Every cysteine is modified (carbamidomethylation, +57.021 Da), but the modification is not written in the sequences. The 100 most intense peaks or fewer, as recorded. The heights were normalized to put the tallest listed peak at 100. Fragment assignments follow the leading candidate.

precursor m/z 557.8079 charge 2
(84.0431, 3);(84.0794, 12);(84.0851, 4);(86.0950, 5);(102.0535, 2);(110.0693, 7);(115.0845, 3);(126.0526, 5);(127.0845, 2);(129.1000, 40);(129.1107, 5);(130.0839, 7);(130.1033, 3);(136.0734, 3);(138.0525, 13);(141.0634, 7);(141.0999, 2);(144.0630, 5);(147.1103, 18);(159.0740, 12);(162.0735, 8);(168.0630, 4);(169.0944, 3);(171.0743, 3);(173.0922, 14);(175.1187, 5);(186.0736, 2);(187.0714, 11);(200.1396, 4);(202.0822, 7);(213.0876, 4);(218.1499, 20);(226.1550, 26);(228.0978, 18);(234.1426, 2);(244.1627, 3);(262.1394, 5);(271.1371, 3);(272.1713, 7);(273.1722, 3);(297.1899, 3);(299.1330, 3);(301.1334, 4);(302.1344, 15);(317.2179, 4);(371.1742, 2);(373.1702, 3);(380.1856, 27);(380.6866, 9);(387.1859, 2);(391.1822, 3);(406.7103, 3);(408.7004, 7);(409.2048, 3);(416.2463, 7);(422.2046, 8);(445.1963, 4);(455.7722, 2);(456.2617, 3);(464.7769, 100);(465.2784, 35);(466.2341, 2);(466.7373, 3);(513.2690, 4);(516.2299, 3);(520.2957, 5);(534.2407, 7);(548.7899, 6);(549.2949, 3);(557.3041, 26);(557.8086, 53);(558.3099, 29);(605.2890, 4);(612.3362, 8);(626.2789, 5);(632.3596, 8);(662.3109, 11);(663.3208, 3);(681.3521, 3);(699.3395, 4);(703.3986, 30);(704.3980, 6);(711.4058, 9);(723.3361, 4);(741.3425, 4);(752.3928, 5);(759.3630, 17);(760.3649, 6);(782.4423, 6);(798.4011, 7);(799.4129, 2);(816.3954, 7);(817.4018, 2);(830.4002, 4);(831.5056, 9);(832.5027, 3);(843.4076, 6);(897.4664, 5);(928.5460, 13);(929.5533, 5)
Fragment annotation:
84.0431 → E-H2O immonium
84.0794 → K-NH3 immonium
102.0535 → E immonium
130.0839 → y1-NH3
147.1103 → y1
159.0740 → a2
187.0714 → b2
200.1396 → y2-H2O
218.1499 → y2
297.1899 → PKA internal
317.2179 → y3
387.1859 → ASEV internal
416.2463 → y8^2+
455.7722 → y9-H2O^2+
456.2617 → y9-NH3^2+
464.7769 → y9^2+
465.2784 → y9^2+ isotope
466.2341 → b5-NH3
513.2690 → PKASE internal
520.2957 → y10-H2O^2+
557.8086 → parent^2+
558.3099 → parent^2+ isotope
612.3362 → PKASEV internal
632.3596 → y6
699.3395 → b7
703.3986 → y7
704.3980 → y7 isotope
798.4011 → b8
897.4664 → b9
928.5460 → y9
929.5533 → y9 isotope
Ranked matches: {"GEPKASEVVAK": "99%"}
Monoisotopic mass: 1113.6030 Da; Backbone bonds with an ion: 8 of 10; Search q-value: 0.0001; Observed mass: 1113.601 Da; Stretches of unproven order: G1-E2, S6-E7

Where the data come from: Source species: Methylocystis hydrogenophila. The sample: strain: SC2; material: cells. For digestion, trypsin was used. Acquisition was done on Q Exactive.